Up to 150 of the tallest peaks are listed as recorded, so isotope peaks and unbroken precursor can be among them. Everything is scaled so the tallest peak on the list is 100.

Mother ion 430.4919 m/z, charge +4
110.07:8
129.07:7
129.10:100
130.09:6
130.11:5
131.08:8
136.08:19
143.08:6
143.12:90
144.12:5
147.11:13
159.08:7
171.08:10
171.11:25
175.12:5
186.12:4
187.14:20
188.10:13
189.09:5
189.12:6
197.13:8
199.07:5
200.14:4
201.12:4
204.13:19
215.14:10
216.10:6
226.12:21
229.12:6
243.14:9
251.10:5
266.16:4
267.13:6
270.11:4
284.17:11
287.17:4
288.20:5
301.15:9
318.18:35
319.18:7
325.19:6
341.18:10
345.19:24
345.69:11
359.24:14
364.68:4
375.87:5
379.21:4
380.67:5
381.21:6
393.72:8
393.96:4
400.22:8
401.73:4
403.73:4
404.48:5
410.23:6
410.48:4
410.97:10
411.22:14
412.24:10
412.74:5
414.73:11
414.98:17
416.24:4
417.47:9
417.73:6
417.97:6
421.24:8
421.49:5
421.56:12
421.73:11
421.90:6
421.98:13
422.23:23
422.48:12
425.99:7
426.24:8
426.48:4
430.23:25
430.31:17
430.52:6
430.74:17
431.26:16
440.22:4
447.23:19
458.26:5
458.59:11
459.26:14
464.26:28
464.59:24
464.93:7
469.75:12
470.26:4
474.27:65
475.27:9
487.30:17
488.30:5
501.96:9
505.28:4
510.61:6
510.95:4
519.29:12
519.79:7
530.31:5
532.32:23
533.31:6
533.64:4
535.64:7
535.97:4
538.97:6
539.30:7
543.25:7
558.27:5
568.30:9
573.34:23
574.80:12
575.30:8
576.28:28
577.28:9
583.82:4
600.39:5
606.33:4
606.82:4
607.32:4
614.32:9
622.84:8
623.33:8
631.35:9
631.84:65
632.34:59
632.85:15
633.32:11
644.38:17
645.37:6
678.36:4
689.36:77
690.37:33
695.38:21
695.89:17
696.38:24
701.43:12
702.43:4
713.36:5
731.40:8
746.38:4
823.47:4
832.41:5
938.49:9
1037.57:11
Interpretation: NTIKPQVDKYTINGK
Probability: 99%
Organism: Cellulophaga lytica
Observed mass: 1717.938 Da
What each peak is: {"147.11": "y1 +K", "204.13": "y2 +G", "318.18": "y3 +N", "695.38": "y6 +YTI", "823.47": "y7 +K", "412.24": "y7^2", "938.49": "y8 +D", "469.75": "y8^2", "1037.57": "y9 +V", "519.29": "y9^2", "631.84": "y11^2 +PQ", "421.56": "y11^3", "695.89": "y12^2 +K", "464.26": "y12^3", "501.96": "y13^3 +I", "535.64": "y14^3 +T", "216.10": "b2 +NT", "129.10": "y1-18", "130.09": "y1-17", "186.12": "y2-18", "301.15": "y3-17", "403.73": "y7-17^2", "574.80": "y10-17^2", "622.84": "y11-18^2", "623.33": "y11-17^2", "199.07": "b2-17", "188.10": "a2", "425.99": "precursor-18^4", "426.24": "precursor-17^4", "325.19": "PQV internal", "136.08": "Imm-Y", "130.11": "y1-18+i", "319.18": "y3+i", "412.74": "y7^2+i", "421.90": "y11^3+i", "464.59": "y12^3+i", "464.93": "y12^3+2i", "470.26": "y8^2+i", "519.79": "y9^2+i", "535.97": "y14^3+i", "575.30": "y10-17^2+i", "632.34": "y11^2+i", "632.85": "y11^2+2i"}
Further peaks fit a co-eluting peptide: ESAVDAIR (2+), giving y1 175.12, y2 288.20, y3 359.24, y4 474.27, y5 573.34, y6 644.38

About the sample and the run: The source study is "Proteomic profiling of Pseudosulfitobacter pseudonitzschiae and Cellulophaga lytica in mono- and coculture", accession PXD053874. Organisms in this study: Cellulophaga lytica and Pseudosulfitobacter pseudonitzschiae. Experimental condition: material: cells from agar colonies; medium: RMAR agar (1.2% agar). Protease: trypsin. Fragmentation: HCD; instrument: Orbitrap Exploris 480.